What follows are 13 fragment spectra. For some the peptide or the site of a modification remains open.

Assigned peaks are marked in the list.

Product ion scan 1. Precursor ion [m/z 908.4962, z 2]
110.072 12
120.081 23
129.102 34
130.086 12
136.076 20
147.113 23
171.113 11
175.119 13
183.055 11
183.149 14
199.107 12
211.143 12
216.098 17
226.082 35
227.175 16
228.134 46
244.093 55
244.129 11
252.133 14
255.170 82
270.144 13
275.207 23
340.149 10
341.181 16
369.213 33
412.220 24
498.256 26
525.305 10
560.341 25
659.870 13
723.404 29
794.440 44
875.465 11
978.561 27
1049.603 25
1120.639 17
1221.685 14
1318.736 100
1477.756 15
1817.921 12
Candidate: not identified

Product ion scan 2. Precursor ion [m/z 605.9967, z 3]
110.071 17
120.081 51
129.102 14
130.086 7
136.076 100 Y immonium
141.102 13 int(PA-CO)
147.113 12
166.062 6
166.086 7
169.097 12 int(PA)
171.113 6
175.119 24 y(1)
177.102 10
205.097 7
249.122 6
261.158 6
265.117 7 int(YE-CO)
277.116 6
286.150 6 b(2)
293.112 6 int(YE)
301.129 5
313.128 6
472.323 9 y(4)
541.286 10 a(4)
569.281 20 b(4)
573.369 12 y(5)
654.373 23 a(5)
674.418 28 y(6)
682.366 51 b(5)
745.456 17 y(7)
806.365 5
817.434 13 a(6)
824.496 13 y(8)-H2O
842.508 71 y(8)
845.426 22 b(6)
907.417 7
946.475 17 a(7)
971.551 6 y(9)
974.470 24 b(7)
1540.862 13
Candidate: REPWLYEPATTALLR (0.99)
Intensity explained: 72%

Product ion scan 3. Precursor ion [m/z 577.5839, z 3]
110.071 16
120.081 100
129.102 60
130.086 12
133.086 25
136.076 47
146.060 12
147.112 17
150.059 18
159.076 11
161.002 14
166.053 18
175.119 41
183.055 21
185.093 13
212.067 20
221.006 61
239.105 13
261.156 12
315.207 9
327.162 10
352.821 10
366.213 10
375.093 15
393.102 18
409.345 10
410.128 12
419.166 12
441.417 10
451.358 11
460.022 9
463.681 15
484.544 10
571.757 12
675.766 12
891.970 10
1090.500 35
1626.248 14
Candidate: no peptide assigned

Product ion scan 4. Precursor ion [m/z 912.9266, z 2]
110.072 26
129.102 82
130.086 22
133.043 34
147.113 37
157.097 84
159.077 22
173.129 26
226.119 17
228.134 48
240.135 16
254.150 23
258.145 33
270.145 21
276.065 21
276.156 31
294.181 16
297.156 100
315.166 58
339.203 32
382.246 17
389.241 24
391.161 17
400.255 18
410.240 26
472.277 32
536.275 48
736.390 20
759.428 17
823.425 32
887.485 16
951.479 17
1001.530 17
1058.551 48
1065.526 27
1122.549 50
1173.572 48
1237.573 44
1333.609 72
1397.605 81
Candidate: none found

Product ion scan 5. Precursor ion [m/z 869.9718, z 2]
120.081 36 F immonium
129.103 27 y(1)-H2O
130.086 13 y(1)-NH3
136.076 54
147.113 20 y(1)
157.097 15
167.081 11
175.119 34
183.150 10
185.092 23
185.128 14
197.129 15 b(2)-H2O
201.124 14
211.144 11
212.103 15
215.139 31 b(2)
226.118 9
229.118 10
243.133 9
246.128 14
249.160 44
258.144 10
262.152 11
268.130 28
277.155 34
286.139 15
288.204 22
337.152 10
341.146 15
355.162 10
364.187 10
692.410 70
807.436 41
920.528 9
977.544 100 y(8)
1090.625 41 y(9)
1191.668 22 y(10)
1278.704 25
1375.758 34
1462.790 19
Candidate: TIFDATLFKVNDNLK (0.90)
Intensity explained: 32%

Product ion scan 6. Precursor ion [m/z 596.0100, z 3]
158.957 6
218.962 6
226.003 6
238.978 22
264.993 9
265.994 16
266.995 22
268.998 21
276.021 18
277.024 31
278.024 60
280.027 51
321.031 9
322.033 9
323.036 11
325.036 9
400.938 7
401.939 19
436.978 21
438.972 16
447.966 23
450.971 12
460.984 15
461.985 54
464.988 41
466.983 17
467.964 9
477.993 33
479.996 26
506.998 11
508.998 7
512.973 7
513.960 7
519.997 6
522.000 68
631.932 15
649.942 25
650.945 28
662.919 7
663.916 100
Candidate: no reliable match

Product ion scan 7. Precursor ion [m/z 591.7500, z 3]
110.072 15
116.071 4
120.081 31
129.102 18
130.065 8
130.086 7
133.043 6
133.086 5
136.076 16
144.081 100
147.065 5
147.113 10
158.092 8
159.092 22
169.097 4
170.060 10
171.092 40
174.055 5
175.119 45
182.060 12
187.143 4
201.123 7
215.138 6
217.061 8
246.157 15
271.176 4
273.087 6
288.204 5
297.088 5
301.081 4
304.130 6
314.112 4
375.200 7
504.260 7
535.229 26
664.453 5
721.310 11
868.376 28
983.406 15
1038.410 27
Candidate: no peptide assigned

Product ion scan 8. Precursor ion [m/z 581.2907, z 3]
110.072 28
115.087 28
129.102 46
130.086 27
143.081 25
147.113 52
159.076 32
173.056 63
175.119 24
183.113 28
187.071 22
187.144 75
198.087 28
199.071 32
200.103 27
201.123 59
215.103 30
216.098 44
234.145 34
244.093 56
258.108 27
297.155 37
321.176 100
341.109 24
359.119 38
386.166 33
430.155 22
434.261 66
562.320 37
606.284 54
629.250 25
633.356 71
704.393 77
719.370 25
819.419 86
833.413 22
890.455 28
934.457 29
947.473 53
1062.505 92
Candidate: none found

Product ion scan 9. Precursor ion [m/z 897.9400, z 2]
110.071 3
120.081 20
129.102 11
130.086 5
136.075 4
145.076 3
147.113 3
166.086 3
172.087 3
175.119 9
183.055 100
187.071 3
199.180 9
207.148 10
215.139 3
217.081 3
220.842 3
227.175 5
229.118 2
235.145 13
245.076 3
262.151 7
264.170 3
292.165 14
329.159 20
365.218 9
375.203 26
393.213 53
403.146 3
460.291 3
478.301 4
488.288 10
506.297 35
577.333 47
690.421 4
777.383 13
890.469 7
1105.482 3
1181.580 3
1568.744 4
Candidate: unidentified

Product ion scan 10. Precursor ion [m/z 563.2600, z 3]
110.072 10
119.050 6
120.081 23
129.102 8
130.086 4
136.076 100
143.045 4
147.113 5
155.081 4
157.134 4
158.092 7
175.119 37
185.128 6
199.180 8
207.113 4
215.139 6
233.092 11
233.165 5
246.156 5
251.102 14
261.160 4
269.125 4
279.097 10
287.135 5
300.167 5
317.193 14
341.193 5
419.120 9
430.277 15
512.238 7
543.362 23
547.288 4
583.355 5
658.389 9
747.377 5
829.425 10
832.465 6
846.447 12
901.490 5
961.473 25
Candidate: no confident match

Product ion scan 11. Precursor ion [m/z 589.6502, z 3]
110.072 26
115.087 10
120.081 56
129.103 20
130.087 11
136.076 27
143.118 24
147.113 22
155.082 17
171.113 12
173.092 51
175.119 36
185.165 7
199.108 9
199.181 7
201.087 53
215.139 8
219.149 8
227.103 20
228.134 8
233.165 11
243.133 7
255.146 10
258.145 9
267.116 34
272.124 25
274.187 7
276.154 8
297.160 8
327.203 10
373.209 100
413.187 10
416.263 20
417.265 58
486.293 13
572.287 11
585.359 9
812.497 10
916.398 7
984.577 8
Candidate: unidentified

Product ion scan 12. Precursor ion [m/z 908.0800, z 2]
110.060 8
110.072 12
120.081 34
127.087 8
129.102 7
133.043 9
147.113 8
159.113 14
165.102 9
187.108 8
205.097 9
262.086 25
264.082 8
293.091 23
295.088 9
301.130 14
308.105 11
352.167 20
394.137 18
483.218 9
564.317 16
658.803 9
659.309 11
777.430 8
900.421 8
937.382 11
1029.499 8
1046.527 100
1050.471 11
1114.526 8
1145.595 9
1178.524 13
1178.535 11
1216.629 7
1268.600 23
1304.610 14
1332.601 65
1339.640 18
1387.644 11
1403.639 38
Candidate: unknown

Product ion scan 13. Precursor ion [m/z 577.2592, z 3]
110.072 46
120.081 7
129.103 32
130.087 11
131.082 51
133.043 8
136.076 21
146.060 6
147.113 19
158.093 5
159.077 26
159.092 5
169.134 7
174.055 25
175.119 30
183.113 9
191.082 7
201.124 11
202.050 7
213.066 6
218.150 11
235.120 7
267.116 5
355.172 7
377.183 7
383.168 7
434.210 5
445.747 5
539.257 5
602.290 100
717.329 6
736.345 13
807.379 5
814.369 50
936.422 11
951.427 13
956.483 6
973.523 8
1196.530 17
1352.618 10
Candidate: no confident match

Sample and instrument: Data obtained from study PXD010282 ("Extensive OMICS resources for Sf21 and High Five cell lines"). Organisms in this study: Spodoptera frugiperda and Trichoplusia ni. Protein cleavage by trypsin. Note that fragments of known charge are reported as if singly charged.